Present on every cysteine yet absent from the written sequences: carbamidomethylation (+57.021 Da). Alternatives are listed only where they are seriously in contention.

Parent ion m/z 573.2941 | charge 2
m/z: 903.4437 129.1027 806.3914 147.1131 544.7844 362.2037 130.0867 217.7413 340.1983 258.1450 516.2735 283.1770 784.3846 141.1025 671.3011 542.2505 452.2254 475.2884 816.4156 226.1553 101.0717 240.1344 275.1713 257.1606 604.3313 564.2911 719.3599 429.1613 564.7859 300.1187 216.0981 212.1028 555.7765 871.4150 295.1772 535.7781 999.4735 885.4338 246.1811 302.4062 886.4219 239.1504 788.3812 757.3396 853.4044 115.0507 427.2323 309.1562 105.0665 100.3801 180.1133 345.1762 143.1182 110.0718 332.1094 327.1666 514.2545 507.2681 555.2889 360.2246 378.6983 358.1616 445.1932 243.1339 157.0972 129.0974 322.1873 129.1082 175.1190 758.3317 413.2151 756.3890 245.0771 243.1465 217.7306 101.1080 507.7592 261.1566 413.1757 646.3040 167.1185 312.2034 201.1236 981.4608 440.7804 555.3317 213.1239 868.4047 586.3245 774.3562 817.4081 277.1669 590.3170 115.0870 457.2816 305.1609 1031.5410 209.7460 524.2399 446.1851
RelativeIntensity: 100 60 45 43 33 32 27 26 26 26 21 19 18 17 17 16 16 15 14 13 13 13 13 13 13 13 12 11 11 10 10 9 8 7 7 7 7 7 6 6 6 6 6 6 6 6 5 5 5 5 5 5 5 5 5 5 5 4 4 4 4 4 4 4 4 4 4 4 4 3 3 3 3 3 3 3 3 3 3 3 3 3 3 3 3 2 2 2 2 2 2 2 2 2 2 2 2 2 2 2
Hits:
  K(gg)PSDELSQK (99%)
PTMs: a diglycine remnant of ubiquitin on K1
Calculated monoisotopic mass: 1144.5724 Da
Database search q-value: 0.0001
From protein: Sacsin (SACS, Q9NZJ4)
Position in protein: 1803-1811
Protein's organism: Homo sapiens
Neutral mass: 1144.574 Da
Peak assignments:
* 903.4437 = y8
* 129.1027 = y1-18
* 806.3914 = y7
* 147.1131 = y1
* 362.2037 = y3
* 130.0867 = y1-17
* 340.1983 = b2
* 258.1450 = y2-17
* 784.3846 = b6
* 671.3011 = b5
* 542.2505 = PSDEL internal
* 452.2254 = y8^2
* 475.2884 = y4
* 101.0717 = Q immonium
* 275.1713 = y2
* 257.1606 = y2-18
* 604.3313 = y5
* 564.2911 = precursor-18^2
* 719.3599 = y6
* 429.1613 = PSDE internal
* 564.7859 = precursor-17^2
* 300.1187 = PSD internal
* 216.0981 = SQ internal
* 871.4150 = b7
* 999.4735 = b8
* 885.4338 = y8-18
* 886.4219 = y8-17
* 788.3812 = y7-18
* 853.4044 = b7-18
* 427.2323 = b3
* 345.1762 = y3-17
* 332.1094 = SDE internal
* 358.1616 = DEL internal
* 445.1932 = SDEL internal
* 243.1339 = EL internal
* 322.1873 = b2-18
* 756.3890 = a6
* 245.0771 = DE internal
* 101.1080 = K immonium
* 312.2034 = a2
* 201.1236 = LS internal
* 981.4608 = b8-18
* 586.3245 = y5-18
* 457.2816 = y4-18

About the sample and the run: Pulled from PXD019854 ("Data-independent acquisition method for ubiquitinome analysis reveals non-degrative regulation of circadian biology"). Material from Homo sapiens was analysed. Lysis in SDC buffer, reduction/alkylation, trypsin/LysC digestion; basic reversed-phase fractionation into 96 fractions concatenated into pools; K-ε-GG antibody diGly enrichment; nanoLC (50 cm C18) on Q Exactive HF-X, DDA Top12 HCD for library. Proteolysis: trypsin. Which fragmentation method? HCD.